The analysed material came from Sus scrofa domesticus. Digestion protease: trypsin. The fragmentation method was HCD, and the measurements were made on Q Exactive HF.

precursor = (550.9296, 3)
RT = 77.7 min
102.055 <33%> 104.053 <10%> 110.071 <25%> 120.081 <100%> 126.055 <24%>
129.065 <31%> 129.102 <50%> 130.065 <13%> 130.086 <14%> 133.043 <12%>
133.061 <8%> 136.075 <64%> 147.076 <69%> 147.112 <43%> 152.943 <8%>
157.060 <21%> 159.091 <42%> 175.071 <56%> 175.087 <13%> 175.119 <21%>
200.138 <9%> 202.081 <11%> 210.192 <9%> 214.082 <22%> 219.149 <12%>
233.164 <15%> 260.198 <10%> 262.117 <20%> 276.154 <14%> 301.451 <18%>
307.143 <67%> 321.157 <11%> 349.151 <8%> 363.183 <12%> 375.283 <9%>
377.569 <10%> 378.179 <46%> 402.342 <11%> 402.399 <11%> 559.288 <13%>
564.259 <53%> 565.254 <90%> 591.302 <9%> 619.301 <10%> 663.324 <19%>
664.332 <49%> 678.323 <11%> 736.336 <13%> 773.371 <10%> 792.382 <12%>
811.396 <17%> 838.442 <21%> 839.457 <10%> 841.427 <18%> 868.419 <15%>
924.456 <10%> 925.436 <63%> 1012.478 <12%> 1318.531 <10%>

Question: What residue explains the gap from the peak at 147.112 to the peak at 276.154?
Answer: The spacing comes out at 129.042. That corresponds to glutamate (E), residue mass 129.043.

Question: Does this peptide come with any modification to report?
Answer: None.

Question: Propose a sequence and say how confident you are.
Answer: KLGEMWNNLSDSEK (prob. 99%)

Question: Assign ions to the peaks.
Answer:
mz,ion
147.112,y1
276.154,y2
363.183,y3
565.254,y5
678.323,y6
792.382,y7
559.288,b5
129.102,y1-H2O
130.086,y1-NH3
102.055,imm. E
104.053,imm. M
159.091,imm. W

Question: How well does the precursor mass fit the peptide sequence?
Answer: The m/z calculates to 550.9313, so the error is -3.0 ppm.

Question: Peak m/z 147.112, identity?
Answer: m/z 147.112 represents y1, namely the last residue (K), charge 1+.

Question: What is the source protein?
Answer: High mobility group protein B3 (HMGB3, A0A8D0JTT7), residues 126 to 139; the same sequence is also encoded elsewhere (other genes: 3).